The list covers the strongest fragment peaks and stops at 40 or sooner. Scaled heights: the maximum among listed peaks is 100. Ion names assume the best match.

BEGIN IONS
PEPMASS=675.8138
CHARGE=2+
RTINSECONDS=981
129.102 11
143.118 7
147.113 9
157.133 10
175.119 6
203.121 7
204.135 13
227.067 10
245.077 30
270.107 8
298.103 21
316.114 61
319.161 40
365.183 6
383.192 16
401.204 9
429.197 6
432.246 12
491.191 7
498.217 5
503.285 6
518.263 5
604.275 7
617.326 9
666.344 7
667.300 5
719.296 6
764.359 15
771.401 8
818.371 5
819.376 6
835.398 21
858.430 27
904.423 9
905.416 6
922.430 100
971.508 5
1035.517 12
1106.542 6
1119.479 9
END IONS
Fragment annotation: 129.102 (y1-H2O); 147.113 (y1); 204.135 (y2); 227.067 (b2-H2O); 245.077 (b2); 298.103 (b3-H2O); 316.114 (b3); 319.161 (y3); 401.204 (a4); 429.197 (b4); 432.246 (y4); 498.217 (b5-H2O); 503.285 (y5); 518.263 (y10 2+); 617.326 (y6); 667.300 (parent-NH3 2+); 764.359 (y7); 771.401 (y8-CH4SO); 818.371 (y8-NH3); 835.398 (y8); 858.430 (y9-CH4SO); 904.423 (y9-H2O); 905.416 (y9-NH3); 922.430 (y9); 1035.517 (y10); 1106.542 (y11)
Plausible peptides: {"EDAISAM[+15.9949]NALN[+0.9840]GK": "99%"}
PTMs: oxidation on M7 and deamidation on N11 | Formula: C54H91N15O23S | Monoisotopic mass: 1349.6133 Da | Precursor mass error: -0.2 ppm | Cleavages seen: 11 of 12 | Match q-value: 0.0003 | Observed mass: 1349.613 Da | Residues the ladder does not order: E1-D2

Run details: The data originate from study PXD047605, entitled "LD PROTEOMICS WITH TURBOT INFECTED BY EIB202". In terms of species, the sample is from Scophthalmus maximus. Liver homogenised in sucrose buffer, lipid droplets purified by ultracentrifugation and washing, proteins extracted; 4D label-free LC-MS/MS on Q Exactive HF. Proteolysis was carried out with trypsin. Recorded with HCD fragmentation (instrument: Q Exactive HF).